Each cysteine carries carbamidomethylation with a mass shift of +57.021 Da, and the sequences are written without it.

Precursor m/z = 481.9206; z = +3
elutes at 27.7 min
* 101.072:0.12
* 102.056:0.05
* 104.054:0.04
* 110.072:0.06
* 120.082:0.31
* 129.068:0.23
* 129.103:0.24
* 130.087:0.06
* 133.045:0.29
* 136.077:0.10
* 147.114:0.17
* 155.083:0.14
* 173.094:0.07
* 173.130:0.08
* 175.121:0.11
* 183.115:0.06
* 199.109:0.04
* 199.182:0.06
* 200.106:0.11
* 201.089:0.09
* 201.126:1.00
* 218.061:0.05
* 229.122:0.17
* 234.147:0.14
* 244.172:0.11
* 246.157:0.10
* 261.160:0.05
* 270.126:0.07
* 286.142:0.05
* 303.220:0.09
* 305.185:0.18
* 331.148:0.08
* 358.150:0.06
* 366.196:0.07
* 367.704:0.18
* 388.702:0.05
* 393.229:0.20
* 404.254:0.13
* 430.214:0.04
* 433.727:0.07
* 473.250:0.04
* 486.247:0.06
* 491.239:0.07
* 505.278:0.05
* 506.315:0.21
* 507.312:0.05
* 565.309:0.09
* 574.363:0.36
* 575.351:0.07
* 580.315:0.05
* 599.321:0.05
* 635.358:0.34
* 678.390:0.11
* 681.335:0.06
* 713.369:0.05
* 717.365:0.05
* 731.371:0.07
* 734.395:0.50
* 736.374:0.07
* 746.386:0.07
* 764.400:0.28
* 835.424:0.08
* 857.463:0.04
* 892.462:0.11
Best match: KPMEINPEMLNK
Confidence: 0.65
Observed mass: 1442.740 Da
What each peak is: 102.056 is E immonium | 104.054 is M immonium | 129.103 is y1-H2O | 130.087 is y1-NH3 | 147.114 is y1 | 261.160 is y2 | 366.196 is y6++ | 486.247 is b4 | 505.278 is y4 | 599.321 is b5 | 713.369 is b6 | 731.371 is y6

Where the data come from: organism=Homo sapiens. Sample details: strain: HK-2; material: cells; treatment: sodium oxalate. The enzyme used for digestion was trypsin. Acquisition: HCD on Q Exactive.